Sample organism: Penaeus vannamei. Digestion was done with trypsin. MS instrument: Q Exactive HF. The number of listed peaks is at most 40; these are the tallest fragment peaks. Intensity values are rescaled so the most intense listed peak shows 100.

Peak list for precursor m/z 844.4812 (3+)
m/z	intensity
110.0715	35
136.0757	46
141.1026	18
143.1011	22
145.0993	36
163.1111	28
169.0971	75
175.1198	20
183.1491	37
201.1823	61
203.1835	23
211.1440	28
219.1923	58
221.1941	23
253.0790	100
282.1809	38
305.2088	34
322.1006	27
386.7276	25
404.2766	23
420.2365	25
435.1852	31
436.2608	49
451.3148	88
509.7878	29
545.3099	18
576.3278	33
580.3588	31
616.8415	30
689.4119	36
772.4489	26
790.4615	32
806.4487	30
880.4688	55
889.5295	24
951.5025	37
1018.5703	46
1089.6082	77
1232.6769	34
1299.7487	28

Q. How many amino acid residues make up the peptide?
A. Residue count: 19.

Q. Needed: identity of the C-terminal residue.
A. It is lysine (K).

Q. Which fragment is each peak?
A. 451.3148 = y1+, 1089.6082 = b8+, 880.4688 = y5+, 1018.5703 = b7+, 282.1809 = internal APL, 951.5025 = y6+, 689.4119 = b4+, 1232.6769 = y9+, 576.3278 = b3+, 790.4615 = b5+, 580.3588 = y2+, 616.8415 = y9++, 1299.7487 = b10+, 772.4489 = b5-H2O+, 420.2365 = b1+, 889.5295 = b6+

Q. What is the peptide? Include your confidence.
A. (+304.21)-DGVLTVEAPLPAIAGNEEK(+304.21)
Confidence in the match: confident, 99%

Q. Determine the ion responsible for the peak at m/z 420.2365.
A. For m/z 420.2365, the assignment is b1+: the first residue (D), charge 1+.

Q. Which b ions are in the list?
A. b1, b3, b4, b5, b6, b7, b8 and b10.